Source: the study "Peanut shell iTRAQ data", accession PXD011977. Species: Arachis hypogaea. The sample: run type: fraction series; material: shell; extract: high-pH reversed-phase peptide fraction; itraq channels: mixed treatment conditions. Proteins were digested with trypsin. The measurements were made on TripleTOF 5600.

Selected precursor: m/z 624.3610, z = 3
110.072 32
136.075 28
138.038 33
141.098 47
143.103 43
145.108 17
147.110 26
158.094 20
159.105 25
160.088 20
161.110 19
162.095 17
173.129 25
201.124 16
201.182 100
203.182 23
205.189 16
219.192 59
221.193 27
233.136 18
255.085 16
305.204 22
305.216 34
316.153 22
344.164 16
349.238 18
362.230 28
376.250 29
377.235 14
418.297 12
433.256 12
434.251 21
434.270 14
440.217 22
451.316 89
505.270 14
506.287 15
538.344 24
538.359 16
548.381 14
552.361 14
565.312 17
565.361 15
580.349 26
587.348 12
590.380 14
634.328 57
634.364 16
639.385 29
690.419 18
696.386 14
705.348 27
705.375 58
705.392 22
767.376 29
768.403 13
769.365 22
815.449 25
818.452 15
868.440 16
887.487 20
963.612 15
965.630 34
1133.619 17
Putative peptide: (+304.21)-EAEAISLDVTSK(+304.21) 0.99
Modified residues: an iTRAQ 8-plex tag on the N-terminus and an iTRAQ 8-plex tag on K12
Formula: C67[13C]14H139N19[15N]2O28
Calculated monoisotopic mass: 1870.0509 Da
Matched intensity: 19%
Bond coverage: 7 of 11
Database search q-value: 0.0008
Measured neutral mass: 1870.061 Da
Order not shown by the fragments: A2-E3, S6-D8, V9-T10
Fragment matches: 434.251 b1, 451.316 y1, 538.344 y2, 634.328 b3, 705.375 b4, 818.452 b5, 887.487 b6-H2O, 1133.619 b8